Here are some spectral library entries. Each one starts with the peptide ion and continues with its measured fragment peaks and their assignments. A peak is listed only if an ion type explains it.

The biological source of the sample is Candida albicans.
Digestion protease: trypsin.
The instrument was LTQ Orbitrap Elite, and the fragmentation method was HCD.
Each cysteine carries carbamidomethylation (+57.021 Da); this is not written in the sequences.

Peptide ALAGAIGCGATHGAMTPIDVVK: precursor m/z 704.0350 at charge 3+
110.072=11 [imm(H)] 129.067=11 [internal AG] 129.103=28 [y1-H2O] 130.087=16 [y1-NH3]
147.114=30 [y1] 157.134=100 [a2] 183.150=8 [internal PI-CO] 185.130=64 [b2]
200.104=21 [internal AGA] 211.145=10 [internal PI] 242.151=8 [internal LAG] 246.182=20 [y2]
256.167=7 [b3] 285.193=13 [a4] 313.188=14 [b4] 326.173=26 [internal PID]
345.251=9 [y3] 356.231=11 [a5] 384.227=12 [b5] 460.278=8 [y4]
670.419=12 [y6] 807.396=29 [y16++] 863.938=11 [y17++] 927.969=11 [y19++]
963.487=11 [y20++] 1030.568=12 [y10]
Certainty: 99%